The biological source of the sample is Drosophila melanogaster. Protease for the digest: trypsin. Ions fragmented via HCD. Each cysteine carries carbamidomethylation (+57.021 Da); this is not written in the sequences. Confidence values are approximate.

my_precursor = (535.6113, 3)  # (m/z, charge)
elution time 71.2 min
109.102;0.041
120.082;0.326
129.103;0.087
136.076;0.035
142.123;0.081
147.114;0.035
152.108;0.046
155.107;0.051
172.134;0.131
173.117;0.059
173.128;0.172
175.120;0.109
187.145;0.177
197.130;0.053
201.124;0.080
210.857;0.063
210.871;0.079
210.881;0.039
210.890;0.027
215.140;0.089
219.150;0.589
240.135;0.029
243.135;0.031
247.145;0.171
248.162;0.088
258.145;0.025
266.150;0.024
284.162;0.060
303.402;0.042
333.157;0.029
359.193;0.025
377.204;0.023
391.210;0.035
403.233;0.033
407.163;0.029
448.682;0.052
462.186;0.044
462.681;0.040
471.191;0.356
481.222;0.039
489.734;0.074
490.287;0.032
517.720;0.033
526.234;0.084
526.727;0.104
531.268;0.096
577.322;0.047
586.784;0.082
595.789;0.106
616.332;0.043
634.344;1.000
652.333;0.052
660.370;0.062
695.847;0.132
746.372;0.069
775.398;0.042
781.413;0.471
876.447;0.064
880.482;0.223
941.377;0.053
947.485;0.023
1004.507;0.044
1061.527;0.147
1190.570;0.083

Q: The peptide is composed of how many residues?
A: 15 residues in total.

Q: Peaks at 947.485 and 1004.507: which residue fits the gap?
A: Delta = 57.022; match: glycine (G) (residue mass 57.021).

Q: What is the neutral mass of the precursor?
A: Multiplying (m/z − 1.00728) by 3 gives a neutral mass of 1603.812 Da.

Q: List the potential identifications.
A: LTSLEGGATDKELDR
Assignment confidence: very high, 99%
Lower-ranked matches: none close

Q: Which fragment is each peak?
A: y1+ +R = 175.120; y3+ +LD = 403.233; y5+ +KE = 660.370; y6+ +D = 775.398; y7+ +T = 876.447; y8+ +A = 947.485; y9+ +G = 1004.507; y10+ +G = 1061.527; y10++ = 531.268; y11+ +E = 1190.570; y11++ = 595.789; y12++ +L = 652.333; y13++ +S = 695.847; y14++ +T = 746.372; b2+ +LT = 215.140; y11-H2O++ = 586.784; b2-H2O+ = 197.130; b3-H2O+ = 284.162; a2+ = 187.145

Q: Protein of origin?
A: Mitochondrial nucleoid factor 1 (Dmel\CG46459, A0A6H2EGA2), residues 37 to 51.

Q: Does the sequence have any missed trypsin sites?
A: The sequence shows 1: after K11.